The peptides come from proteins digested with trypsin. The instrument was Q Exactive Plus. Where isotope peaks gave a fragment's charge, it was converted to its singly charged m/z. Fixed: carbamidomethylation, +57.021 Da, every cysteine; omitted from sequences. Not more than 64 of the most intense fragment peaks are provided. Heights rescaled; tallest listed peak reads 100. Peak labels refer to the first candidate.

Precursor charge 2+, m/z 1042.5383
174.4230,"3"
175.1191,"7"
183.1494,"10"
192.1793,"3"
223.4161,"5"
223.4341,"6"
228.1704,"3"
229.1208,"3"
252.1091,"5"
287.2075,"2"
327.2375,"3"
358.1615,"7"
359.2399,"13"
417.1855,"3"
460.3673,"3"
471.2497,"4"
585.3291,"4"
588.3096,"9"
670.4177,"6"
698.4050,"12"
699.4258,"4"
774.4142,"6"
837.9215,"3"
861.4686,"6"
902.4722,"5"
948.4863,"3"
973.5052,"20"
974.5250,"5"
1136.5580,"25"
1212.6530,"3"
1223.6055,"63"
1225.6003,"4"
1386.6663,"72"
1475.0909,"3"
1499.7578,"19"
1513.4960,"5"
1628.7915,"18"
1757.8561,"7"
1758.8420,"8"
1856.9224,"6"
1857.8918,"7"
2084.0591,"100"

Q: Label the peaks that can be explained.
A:
175.1191: y1
228.1704: b2
327.2375: b3
358.1615: internal VEE
359.2399: y3
585.3291: b5
588.3096: y6
670.4177: a6
698.4050: b6
774.4142: y8
861.4686: b7
902.4722: y9
948.4863: b8
973.5052: y10
1136.5580: y11
1223.6055: y12
1386.6663: y13
1499.7578: y14
1628.7915: y15
1757.8561: y16
1856.9224: y17
2084.0591: precursor

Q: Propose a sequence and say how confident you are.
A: KVVEELYSYAQSVGGDIAR, 99%

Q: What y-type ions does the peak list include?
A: y1, y3, y6, y8, y9, y10, y11, y12, y13, y14, y15, y16 and y17.

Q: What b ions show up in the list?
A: b2, b3, b5, b6, b7 and b8.

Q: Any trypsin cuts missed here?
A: Missed after K1; count 1.

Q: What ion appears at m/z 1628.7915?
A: m/z 1628.7915 is labelled y15, which refers to the last 15 residues (ELYSYAQSVGGDIAR), charge 1+.